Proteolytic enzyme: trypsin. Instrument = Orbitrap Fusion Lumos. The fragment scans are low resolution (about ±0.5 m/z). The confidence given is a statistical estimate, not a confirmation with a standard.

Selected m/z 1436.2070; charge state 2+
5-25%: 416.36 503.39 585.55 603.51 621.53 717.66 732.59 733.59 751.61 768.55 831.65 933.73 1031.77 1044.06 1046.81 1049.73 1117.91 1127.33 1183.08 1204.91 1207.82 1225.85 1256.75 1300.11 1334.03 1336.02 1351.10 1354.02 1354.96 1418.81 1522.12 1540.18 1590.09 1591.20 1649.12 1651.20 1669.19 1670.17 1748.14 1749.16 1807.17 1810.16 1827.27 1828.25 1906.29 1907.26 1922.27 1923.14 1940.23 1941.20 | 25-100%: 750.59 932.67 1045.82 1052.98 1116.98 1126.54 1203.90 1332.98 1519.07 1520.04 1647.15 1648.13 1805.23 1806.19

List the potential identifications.
TATSFIFPTTGTGAWESALTNTLSPGDK, secure

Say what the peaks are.
  1126.54 y22^2
  1805.23 y18
  1647.15 y16
  1806.19 y18+i
  1519.07 y14
  1648.13 y16+i
  1203.90 y12
  1052.98 y21^2
  1332.98 y13
  932.67 y9
  750.59 b7-18
  1045.82 y10
  1520.04 y14+i
  1116.98 y11
  1906.29 y19
  1204.91 y12+i
  1117.91 y11+i
  1748.14 y17
  1334.03 y13+i
  1907.26 y19+i
  503.39 y5
  1590.09 y15
  603.51 b6-18
  831.65 y8
  1940.23 b19
  768.55 b7
  416.36 y4
  1941.20 b19+i
  1749.16 y17+i
  1183.08 y23^2
  1354.02 b14
  1336.02 b14-18
  933.73 y9+i
  1049.73 b10-18
  1046.81 y10+i
  1522.12 b15-18
  1591.20 y15+i
  1225.85 b12
  717.66 y7
  1669.19 b16
  1300.11 y25^2
  1540.18 b15
  751.61 b7-18+i
  1207.82 b12-18
  1354.96 b14+i
  1670.17 b16+i
  1651.20 b16-18
  1922.27 b19-18
  1828.25 b18+i
  1923.14 b19-18+i
  1827.27 b18
  1810.16 b18-17
  621.53 b6

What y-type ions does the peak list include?
y4, y5, y7, y8, y9, y10, y11, y12, y13, y14, y15, y16, y17, y18, y19, y21, y22, y23 and y25.

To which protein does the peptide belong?
alanine--glyoxylate transaminase (SELMODRAFT_228964, D8SK20), residues 59 to 86; the same sequence is also encoded elsewhere (other genes: 1).

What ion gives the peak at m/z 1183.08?
You are looking at y23^2 at m/z 1183.08, which corresponds to the last 23 residues (IFPTTGTGAWESALTNTLSPGDK), charge 2+.